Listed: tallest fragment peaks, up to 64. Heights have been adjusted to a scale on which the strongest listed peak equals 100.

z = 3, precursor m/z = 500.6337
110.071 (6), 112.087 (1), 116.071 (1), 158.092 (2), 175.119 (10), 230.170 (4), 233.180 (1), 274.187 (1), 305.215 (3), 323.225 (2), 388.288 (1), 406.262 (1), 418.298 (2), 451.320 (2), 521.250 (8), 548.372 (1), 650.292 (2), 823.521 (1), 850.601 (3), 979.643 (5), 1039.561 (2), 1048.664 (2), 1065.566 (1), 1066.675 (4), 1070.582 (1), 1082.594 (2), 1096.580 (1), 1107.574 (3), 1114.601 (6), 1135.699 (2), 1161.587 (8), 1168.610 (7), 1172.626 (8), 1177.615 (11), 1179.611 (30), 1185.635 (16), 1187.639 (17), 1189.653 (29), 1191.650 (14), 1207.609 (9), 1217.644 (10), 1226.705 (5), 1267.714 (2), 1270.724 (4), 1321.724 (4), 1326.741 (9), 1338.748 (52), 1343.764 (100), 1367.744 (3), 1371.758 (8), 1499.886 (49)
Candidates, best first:
#1 [TMTpro]-LK[TMTpro]ESC[Carbamidomethyl]VR: 90%
Modified residues: a TMTpro tag on the N-terminus, a TMTpro tag on K2 and carbamidomethylation on C5; Formula: C52[13C]14H116N14[15N]4O18S; Monoisotopic mass: 1498.8787 Da; Mass error: +0.4 ppm; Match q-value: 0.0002; Observed mass: 1498.879 Da
Marked peaks:
R-NH3 immonium	112.09
y1-NH3	158.09
y1	175.12
y2	274.19
whole tag	305.22
b1	418.30
y4	521.25
y5	650.29
b2	850.60
b3	979.64
b4-H2O	1048.66
y6-NH3	1065.57
b4	1066.68
y6	1082.59
b5	1226.71
p	1499.89

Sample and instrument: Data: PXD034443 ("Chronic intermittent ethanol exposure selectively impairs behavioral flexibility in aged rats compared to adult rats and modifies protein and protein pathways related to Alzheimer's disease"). Source species: Rattus norvegicus. The sample: material: hippocampus; time: young adult (8 weeks old at start); tmt mix: ethanol gavage and water gavage rats; fraction: 12. Protein digestion was performed with trypsin. Run on Q Exactive HF.